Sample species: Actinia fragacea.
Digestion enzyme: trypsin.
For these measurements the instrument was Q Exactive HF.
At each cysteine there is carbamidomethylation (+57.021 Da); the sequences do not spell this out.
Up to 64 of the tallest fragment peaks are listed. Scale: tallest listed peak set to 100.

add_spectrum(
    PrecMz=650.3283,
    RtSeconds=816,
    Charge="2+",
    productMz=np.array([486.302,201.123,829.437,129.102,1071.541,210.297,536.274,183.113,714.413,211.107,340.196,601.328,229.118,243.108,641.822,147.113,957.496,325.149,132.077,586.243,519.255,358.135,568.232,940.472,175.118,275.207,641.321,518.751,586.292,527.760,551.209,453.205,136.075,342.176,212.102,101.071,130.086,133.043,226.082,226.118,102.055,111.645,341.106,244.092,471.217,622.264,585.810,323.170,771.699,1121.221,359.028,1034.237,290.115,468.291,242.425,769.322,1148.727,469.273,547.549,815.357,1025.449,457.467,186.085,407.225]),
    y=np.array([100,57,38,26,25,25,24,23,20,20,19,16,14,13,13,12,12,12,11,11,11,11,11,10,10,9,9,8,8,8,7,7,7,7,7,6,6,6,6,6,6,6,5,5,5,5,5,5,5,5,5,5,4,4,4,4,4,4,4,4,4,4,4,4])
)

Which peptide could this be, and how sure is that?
{"EVNQDLDPNKK": "very strong"}

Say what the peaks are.
486.302 (y4); 201.123 (a2); 829.437 (y7); 129.102 (y1-H2O); 1071.541 (y9); 536.274 (y9 2+); 714.413 (y6); 211.107 (b2-H2O); 340.196 (internal PNK); 601.328 (y5); 229.118 (b2); 243.108 (internal NQ); 641.822 (parent-NH3 2+); 147.113 (y1); 957.496 (y8); 325.149 (b3-H2O); 586.243 (b5); 358.135 (internal NQD); 568.232 (b5-H2O); 940.472 (y8-NH3); 275.207 (y2); 641.321 (parent-H2O 2+); 527.760 (y9-NH3 2+); 453.205 (b4-H2O); 342.176 (internal VNQ); 212.102 (internal PN); 101.071 (imm. Q); 130.086 (y1-NH3); 102.055 (a1); 244.092 (internal QD); 471.217 (b4); 585.810 (y10 2+); 468.291 (y4-H2O); 469.273 (y4-NH3); 1025.449 (b9)

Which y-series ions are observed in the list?
y1, y2, y4, y5, y6, y7, y8, y9 and y10.

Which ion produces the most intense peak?
The m/z 486.302 peak is y4, meaning the last 4 residues (PNKK), charge 1+.

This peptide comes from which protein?
Translocon-associated protein subunit gamma (LOC116305536, A0A6P8IW79, Actinia tenebrosa), residues 97 to 107.